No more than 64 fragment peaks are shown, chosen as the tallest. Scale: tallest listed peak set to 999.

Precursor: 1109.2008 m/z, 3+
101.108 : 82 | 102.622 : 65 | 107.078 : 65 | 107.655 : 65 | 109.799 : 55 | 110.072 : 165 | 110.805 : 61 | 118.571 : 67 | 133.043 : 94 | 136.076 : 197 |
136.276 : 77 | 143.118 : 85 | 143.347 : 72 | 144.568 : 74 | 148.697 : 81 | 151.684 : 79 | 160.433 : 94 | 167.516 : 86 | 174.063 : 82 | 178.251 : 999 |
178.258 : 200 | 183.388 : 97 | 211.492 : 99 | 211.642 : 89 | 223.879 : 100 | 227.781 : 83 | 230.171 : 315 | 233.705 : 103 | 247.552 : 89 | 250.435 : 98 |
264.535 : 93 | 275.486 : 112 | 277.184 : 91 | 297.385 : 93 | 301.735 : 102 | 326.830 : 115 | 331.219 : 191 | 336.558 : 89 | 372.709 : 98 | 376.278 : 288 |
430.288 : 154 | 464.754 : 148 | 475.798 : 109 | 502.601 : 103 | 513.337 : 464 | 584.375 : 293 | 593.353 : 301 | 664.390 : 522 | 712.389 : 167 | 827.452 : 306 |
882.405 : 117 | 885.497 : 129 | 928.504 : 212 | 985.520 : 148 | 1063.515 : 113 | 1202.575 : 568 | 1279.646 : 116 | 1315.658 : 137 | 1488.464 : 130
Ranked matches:
  [TMT6plex]-TVYAYTGC[Carbamidomethyl]GIVASSEC[Carbamidomethyl]AEEYAETAHK[TMT6plex] (99%)
Modified residues: a TMT 6/10/11-plex tag on the N-terminus, carbamidomethylation on C8, carbamidomethylation on C16 and a TMT 6/10/11-plex tag on K26
Elemental formula: C138[13C]8H223N33[15N]2O49S2
Theoretical neutral mass: 3324.5684 Da
Intensity explained: 48%
Cleavages seen: 13 of 25
Organism: Desulfitobacterium hafniense
Precursor neutral mass: 3324.581 Da
Marked peaks: 110.072 (imm(H)) | 133.043 (imm(C(cam))) | 136.076 (imm(Y)) | 230.171 (whole tag) | 331.219 (b1) | 376.278 (y1) | 430.288 (b2) | 513.337 (y2) | 584.375 (y3) | 593.353 (b3) | 664.390 (b4) | 827.452 (b5) | 885.497 (y6) | 928.504 (b6) | 985.520 (b7) | 1202.575 (b9) | 1315.658 (b10)

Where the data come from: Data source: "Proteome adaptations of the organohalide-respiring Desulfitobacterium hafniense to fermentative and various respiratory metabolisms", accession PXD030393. Sample from Desulfitobacterium hafniense DCB-2. Enzyme: trypsin. The instrument in this experiment was Orbitrap Fusion Lumos; ions were fragmented by HCD.